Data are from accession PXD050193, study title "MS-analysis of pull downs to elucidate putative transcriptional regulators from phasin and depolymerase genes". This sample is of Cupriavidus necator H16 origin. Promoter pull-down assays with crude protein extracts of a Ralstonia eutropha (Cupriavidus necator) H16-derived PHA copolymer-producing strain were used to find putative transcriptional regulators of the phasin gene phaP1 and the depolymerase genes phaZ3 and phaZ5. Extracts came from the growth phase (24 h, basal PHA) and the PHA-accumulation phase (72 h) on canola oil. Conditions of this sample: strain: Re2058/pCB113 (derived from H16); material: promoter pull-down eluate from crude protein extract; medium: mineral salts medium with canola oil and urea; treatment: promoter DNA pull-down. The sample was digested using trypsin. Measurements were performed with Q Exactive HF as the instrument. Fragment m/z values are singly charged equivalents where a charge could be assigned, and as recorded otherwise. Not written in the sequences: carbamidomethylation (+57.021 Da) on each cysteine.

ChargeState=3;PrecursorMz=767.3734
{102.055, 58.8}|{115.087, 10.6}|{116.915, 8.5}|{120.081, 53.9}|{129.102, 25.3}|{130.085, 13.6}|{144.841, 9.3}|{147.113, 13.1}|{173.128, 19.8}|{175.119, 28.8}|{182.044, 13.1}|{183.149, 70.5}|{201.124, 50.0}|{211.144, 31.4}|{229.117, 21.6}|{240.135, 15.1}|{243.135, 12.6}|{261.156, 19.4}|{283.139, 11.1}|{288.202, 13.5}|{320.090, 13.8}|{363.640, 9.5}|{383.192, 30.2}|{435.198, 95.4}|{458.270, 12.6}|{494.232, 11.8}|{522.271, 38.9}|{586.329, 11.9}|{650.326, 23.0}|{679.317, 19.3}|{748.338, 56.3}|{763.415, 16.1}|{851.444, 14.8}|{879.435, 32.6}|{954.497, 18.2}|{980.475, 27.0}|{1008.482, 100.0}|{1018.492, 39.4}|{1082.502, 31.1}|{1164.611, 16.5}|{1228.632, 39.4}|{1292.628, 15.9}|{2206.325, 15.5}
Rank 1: RYDPFSIEPLGDM(+15.99)LQSM(+15.99)LR
Confidence in the match: 0.99
Alternatives: nothing close
PTMs: oxidation on M13 and oxidation on M17; Elemental formula: C100H158N26O32S2; Calculated mass: 2299.0977 Da; Precursor mass error: +0.3 ppm; Intensity explained: 78%; Bonds covered: 10 of 18; Order not fixed by the main ion series: R1-D3, P4-F5, S6-I7, P9-L10, G11-M13, S16-M17
Assigned peaks: {"175.119": "y1", "288.202": "y2", "522.271": "y4", "650.326": "y5", "763.415": "y6", "1082.502": "y9", "1292.628": "y11", "435.198": "b3", "679.317": "b5", "879.435": "b7", "1008.482": "b8", "458.270": "y4-CH4SO", "586.329": "y5-CH4SO", "1018.492": "y9-CH4SO", "1228.632": "y11-CH4SO", "748.338": "b6-H2O", "851.444": "a7", "173.128": "internal-SI-CO", "183.149": "internal-PL-CO", "201.124": "internal-SI", "211.144": "internal-PL", "243.135": "internal-IE", "320.090": "internal-GDM(+15.99)", "383.192": "internal-PLGD", "102.055": "Imm-E", "120.081": "Imm-F"}